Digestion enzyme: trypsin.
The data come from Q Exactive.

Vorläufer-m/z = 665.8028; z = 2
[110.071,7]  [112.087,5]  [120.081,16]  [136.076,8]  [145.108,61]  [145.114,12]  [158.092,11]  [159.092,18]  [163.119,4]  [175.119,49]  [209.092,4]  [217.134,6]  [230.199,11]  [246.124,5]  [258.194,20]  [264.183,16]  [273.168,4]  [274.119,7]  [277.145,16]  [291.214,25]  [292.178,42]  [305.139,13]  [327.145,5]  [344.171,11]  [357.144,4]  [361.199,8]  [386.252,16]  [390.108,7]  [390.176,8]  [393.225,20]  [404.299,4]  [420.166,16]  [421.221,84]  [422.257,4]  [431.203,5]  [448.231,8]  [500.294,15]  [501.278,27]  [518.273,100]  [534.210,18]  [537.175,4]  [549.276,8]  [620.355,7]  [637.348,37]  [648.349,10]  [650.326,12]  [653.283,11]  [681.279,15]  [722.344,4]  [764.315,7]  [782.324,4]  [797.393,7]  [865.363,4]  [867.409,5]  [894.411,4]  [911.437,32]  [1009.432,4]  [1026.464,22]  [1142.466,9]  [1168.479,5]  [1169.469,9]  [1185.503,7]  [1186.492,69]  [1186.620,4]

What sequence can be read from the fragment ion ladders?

A neutral mass of 1329.591 Da follows from the precursor at m/z 665.8028 with charge 2+.

Beginning at water plus a proton (19.018), read the y ions from the C-terminus:
y1 175.119: +156.101 = R
y2 361.199: +186.080 = W
y3 448.231: +87.032 = S
y4 549.276: +101.045 = T
y5 650.326: +101.050 = T
y6 797.393: +147.067 = F
y7 911.437: +114.044 = N
y8 1026.464: +115.027 = D
From the end of the y ladder to the whole peptide (MH+): 304.13 = C(+57.02) with the terminal +144.10

b series, read from the N-terminus, starting from a proton (1.007):
b1 305.139: +304.132 = C(+57.02) with the terminal +144.10
b2 420.166: +115.027 = D
b3 534.210: +114.044 = N
b4 681.279: +147.069 = F
b5 782.324: +101.045 = T

We match the spectrum to [iTRAQ4plex]-C[Carbamidomethyl]DNFTTSWR, calculated mass 1329.589 Da.

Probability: 99%
Fragment annotation:
175.12: y1+ +R
361.20: y2+ +W
448.23: y3+ +S
549.28: y4+ +T
650.33: y5+ +T
797.39: y6+ +F
911.44: y7+ +N
1026.46: y8+ +D
305.14: b1+ +[iTRAQ4plex]-C[Carbamidomethyl]
420.17: b2+ +D
534.21: b3+ +N
681.28: b4+ +F
782.32: b5+ +T
158.09: y1-NH3+
344.17: y2-NH3+
431.20: y3-NH3+
894.41: y7-NH3+
1009.43: y8-NH3+
764.32: b5-H2O+
865.36: b6-H2O+
277.15: a1+
653.28: a4+
112.09: immonium R-NH3
120.08: immonium F
159.09: immonium W
145.11: whole tag